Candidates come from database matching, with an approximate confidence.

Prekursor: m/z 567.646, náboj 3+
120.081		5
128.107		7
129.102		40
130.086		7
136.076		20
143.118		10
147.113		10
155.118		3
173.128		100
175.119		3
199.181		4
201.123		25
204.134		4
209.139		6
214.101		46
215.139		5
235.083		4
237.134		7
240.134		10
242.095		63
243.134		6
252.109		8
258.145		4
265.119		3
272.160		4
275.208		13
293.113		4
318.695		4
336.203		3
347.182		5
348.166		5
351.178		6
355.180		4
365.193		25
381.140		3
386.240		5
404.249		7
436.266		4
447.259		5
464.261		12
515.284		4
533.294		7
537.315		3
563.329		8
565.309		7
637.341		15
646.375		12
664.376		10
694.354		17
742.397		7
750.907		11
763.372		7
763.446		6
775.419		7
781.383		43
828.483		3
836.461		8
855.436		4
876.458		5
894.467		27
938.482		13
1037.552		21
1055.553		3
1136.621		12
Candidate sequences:
1) TVLNHVVYEIEEKK (0.99)
PTMs: none; Molecular formula: C77H125N19O24; Theoretical neutral mass: 1699.9145 Da; Explained intensity: 59%; Protein: Uncharacterized protein family UPF0029, Impact, N-terminal protein (Cthe_2078, A3DH56); Position in protein: 8-21; Measured neutral mass: 1699.916 Da; Stretches of unproven order: T1-V2, L3-N4
Peak labels:
120.081		5 n/a
128.107		7 n/a
129.102		40 y1-H2O
130.086		7 y1-NH3
136.076		20 imm Y
143.118		10 n/a
147.113		10 y1
155.118		3 n/a
173.128		100 a2
175.119		3 n/a
199.181		4 n/a
201.123		25 b2
204.134		4 n/a
209.139		6 int HV-CO
214.101		46 n/a
215.139		5 int EI-CO
235.083		4 n/a
237.134		7 int HV
240.134		10 n/a
242.095		63 n/a
243.134		6 int EI
252.109		8 int NH
258.145		4 y4-H2O++
265.119		3 int YE-CO
272.160		4 n/a
275.208		13 y2
293.113		4 int YE
318.695		4 n/a
336.203		3 int HVV
347.182		5 n/a
348.166		5 n/a
351.178		6 int NHV
355.180		4 n/a
365.193		25 int LNH
381.140		3 n/a
386.240		5 y3-H2O
404.249		7 y3
436.266		4 n/a
447.259		5 n/a
464.261		12 int VLNH
515.284		4 y4-H2O
533.294		7 y4
537.315		3 a5
563.329		8 n/a
565.309		7 b5
637.341		15 y10++
646.375		12 y5
664.376		10 b6
694.354		17 n/a
742.397		7 y12-NH3++
750.907		11 y12++
763.372		7 n/a
763.446		6 b7
775.419		7 y6
781.383		43 n/a
828.483		3 n/a
836.461		8 n/a
855.436		4 n/a
876.458		5 n/a
894.467		27 n/a
938.482		13 y7
1037.552		21 y8
1055.553		3 b9
1136.621		12 y9

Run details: The sample: organism: SEM1b microbial consortium (Ruminiclostridium thermocellum, Coprothermobacter proteolyticus, Methanothermobacter thermautotrophicus and others); material: cells from culture; medium: spruce cellulose medium; time: 13 h. Digestion: trypsin. The peptide ions were fragmented by HCD; the mass spectrometer was Q Exactive.